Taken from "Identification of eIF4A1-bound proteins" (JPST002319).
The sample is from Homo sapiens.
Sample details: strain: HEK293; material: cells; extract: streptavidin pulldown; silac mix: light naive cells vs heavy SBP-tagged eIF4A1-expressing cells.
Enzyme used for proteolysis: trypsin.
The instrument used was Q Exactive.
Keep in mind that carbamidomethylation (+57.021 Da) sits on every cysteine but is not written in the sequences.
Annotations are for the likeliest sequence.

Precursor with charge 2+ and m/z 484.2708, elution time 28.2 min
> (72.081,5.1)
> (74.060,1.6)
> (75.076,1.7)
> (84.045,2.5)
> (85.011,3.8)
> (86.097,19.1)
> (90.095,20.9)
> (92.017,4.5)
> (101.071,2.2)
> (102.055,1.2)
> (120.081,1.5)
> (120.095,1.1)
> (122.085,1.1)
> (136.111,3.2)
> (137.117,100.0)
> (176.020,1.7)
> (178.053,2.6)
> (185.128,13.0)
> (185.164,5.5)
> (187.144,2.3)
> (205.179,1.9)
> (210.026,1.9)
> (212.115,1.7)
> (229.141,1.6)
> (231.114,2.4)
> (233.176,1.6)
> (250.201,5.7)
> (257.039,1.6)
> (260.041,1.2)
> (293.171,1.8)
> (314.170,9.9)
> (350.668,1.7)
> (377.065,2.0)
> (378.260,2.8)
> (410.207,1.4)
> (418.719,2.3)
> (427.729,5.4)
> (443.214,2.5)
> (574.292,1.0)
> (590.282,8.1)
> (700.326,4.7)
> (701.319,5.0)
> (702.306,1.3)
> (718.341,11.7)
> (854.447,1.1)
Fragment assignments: {"imm(E-H2O)": 84.05, "imm(L/I)": 86.10, "imm(Q)": 101.07, "imm(E)": 102.06, "imm(F)": 120.08, "y1": 185.13, "b2-NH3": 233.18, "b2": 250.20, "y2": 314.17, "y5-H2O 2+": 350.67, "b3": 378.26, "y6-H2O 2+": 418.72, "y6 2+": 427.73, "y3": 443.21, "y4": 590.28, "y5-H2O": 700.33, "y5-NH3": 701.32, "y5": 718.34, "y6": 854.45}
Assignment: LK[Label:13C(6)15N(2)]QFEER[Label:13C(6)15N(4)] [very strong]
Chemical formula: C30[13C]12H68N6[15N]6O13
Theoretical neutral mass: 966.5253 Da
Intensity explained: 37%
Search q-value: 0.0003
Measured neutral mass: 966.527 Da
Stretches of unproven order: none